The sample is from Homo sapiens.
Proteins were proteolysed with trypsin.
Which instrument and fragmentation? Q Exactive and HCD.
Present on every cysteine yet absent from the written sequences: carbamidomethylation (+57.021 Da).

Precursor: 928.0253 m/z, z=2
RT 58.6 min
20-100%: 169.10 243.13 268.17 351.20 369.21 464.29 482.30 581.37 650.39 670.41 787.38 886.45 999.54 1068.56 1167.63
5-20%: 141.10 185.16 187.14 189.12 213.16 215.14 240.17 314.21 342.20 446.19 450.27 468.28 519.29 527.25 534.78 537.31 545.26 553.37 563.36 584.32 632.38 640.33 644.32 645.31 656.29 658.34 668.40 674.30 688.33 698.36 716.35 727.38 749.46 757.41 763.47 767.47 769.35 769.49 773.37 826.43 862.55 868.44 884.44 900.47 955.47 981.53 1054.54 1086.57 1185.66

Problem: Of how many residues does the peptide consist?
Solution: Length: 19 residues.

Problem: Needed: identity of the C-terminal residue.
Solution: Alanine, symbol A.

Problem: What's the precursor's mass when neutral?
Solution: The expression (m/z − 1.00728) × 2 evaluates to 1854.036 Da.

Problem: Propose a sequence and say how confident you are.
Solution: IEVSTDAAVLSVPAVTLVA
How sure: very high

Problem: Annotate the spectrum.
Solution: y2 189.12, a2 215.14, b2 243.13, int. VPA 268.17, a3 314.21, b3 342.20, int. PAVT 369.21, int. PAVTL 482.30, int. PAVTLV 581.37, b6 645.31, y7 670.41, b7 716.35, y8 769.49, b8 787.38, b9-H2O 868.44, b9 886.45, b10-H2O 981.53, b10 999.54, b11-H2O 1068.56, b11 1086.57, b12-H2O 1167.63, b12 1185.66

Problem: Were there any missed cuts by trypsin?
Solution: No missed cleavages.

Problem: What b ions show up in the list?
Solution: b2, b3, b6, b7, b8, b9, b10, b11 and b12.